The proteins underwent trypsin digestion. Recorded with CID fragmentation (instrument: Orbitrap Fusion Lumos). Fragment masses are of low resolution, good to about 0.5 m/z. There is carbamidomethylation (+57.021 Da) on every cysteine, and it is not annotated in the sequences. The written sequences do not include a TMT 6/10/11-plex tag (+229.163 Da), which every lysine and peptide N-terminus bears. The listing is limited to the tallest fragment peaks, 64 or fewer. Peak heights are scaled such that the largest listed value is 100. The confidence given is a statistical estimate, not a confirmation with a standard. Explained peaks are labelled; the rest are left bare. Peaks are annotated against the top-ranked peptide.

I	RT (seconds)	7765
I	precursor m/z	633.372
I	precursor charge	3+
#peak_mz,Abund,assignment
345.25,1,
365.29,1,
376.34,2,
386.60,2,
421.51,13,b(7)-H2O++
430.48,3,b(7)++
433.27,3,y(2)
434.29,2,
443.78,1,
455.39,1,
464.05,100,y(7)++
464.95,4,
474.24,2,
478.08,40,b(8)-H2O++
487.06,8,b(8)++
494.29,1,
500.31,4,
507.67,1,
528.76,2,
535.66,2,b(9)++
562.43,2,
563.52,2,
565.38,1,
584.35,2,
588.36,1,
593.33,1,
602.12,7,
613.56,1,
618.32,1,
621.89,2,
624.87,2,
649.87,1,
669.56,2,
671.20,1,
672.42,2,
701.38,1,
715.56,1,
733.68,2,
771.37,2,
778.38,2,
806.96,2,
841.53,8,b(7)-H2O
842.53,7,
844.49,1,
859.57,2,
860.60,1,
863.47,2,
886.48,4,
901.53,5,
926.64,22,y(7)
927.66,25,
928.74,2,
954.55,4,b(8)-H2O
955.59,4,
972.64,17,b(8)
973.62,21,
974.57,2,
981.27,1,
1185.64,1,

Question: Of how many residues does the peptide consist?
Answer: The peptide is 15 residues long.

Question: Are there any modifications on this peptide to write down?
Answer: Negative.

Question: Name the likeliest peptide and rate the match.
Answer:
- ADTALASIPPVAEGK - secure, 99%

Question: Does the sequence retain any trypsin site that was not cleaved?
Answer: No site was missed.